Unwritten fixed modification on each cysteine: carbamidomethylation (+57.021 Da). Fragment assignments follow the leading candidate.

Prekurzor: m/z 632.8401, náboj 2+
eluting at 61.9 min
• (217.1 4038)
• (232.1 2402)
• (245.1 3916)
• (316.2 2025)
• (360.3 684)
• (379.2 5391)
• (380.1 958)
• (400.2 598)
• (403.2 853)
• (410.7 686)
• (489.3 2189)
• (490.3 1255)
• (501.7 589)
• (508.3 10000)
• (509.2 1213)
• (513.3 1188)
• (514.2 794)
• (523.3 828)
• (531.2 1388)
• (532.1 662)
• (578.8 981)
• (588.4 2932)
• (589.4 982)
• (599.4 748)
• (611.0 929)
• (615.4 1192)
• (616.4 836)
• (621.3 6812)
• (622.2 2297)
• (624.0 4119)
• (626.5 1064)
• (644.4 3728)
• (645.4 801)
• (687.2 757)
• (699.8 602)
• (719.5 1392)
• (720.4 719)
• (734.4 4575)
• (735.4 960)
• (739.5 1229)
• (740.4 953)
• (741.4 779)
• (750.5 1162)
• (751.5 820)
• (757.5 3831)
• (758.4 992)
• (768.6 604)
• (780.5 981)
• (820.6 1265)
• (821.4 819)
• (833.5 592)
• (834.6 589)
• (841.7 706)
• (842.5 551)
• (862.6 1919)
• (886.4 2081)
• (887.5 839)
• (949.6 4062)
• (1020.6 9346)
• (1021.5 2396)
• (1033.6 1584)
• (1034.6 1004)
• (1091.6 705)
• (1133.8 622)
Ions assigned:
y2	232.1
y3	379.2
y4	508.3
y5	621.3
y6	734.4
y7	862.6
y8	949.6
y9	1020.6
y10	1133.8
b2	245.1
b3	316.2
b4	403.2
b5	531.2
b6	644.4
b7	757.5
b8	886.4
b9	1033.6
b5-H2O	513.3
b7-H2O	739.5
a2	217.1
parent-H2O++	624.0
y3 isotope	380.1
y4 isotope	509.2
b5 isotope	532.1
y5 isotope	622.2
b6 isotope	645.4
y6 isotope	735.4
b7 isotope	758.4
b8 isotope	887.5
y9 isotope	1021.5
b9 isotope	1034.6
Best match: MIASQLLEFGR (confidence 99%)
Monoisotopic mass: 1263.6645 Da
Share of listed intensity explained: 74%
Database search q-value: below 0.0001
Measured neutral mass: 1263.666 Da

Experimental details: The sample under study is from Cutibacterium granulosum DSM 20700. For digestion, trypsin was used. Fragmentation by CID; spectra measured on Orbitrap Fusion Lumos. MS2 resolution: low (0.5 m/z tolerance).